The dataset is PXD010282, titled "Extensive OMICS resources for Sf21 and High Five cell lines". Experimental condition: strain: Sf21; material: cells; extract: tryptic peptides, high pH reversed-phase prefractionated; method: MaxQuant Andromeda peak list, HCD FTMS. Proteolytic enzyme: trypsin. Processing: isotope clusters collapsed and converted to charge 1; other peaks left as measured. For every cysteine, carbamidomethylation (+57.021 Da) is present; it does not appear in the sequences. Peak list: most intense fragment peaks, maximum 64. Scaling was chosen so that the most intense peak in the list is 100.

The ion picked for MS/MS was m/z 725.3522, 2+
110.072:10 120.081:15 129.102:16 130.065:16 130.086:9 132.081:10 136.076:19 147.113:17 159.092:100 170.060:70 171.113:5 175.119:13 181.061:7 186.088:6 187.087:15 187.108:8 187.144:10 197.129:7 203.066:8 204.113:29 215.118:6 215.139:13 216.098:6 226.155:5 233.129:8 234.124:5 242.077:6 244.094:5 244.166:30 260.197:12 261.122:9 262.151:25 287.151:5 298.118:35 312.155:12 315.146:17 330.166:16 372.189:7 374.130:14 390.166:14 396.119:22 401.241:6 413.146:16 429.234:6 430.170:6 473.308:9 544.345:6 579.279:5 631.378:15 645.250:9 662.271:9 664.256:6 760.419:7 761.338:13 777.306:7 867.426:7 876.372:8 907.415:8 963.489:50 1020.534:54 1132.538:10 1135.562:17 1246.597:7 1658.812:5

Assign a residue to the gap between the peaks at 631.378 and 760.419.
Difference 129.041, in line with glutamate (E) (residue mass 129.043).

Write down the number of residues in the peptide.
12 amino acid residues.

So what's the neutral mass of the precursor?
Applying (m/z − 1.00728) × 2 yields 1448.690 Da.

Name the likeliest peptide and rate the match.
1) WQDPYESANVIK: secure

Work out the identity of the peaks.
y1-H2O: 129.102
y1-NH3: 130.086
imm Y: 136.076
y1: 147.113
imm W: 159.092
y2: 260.197
a2: 287.151
b2-NH3: 298.118
b2: 315.146
SANV internal: 372.189
PYE internal: 390.166
b3-NH3: 413.146
b3: 430.170
y4: 473.308
y5: 544.345
y6: 631.378
y7: 760.419
y9: 1020.534
y10: 1135.562
y11-NH3: 1246.597

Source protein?
39S ribosomal protein L13, mitochondrial (LOC118266050, A0A9R0EI35, Spodoptera frugiperda), residues 24 to 35 (shared; other genes: 2).

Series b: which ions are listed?
b2 and b3.

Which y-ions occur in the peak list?
y1, y2, y4, y5, y6, y7, y9 and y10.

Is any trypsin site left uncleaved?
It has none.